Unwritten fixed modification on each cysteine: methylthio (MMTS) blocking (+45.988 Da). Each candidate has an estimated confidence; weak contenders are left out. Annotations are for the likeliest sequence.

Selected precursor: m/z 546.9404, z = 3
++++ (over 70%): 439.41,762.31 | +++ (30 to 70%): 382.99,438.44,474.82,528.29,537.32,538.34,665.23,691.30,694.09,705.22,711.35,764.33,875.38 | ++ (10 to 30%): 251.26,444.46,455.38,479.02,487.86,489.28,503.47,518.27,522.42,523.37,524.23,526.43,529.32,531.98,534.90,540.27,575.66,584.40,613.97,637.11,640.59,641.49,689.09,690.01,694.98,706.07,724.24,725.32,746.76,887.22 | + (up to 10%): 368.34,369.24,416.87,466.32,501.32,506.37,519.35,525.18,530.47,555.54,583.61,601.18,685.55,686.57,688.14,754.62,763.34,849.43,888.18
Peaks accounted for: 489.28 (y5); 691.30 (y7 +DS); 762.31 (y8 +A); 875.38 (y9 +I); 438.44 (y9^2); 487.86 (y10^2 +V); 665.23 (b7); 764.33 (b8 +V); 382.99 (b8^2); 439.41 (b9^2 +I); 474.82 (b10^2 +A); 575.66 (b12^2 +DS); 711.35 (b15^2 +DGV); 746.76 (b16^2 +A); 763.34 (y8 13C)
Potential peptides:
* HAGDLGNVIADSDGVAK (prob. 0.99)
Chemical formula: C68H111N21O26 | Monoisotopic mass: 1637.8009 Da | Mass error: -0.9 ppm | Explained intensity: 43% | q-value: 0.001

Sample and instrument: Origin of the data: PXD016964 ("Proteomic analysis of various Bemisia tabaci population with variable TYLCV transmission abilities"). This one is from Bemisia tabaci. Experimental condition: material: whole adult insects; medium: cotton seedlings. Digest: trypsin. Instrument: LTQ Orbitrap Velos. MS2 resolution: low (0.5 m/z tolerance).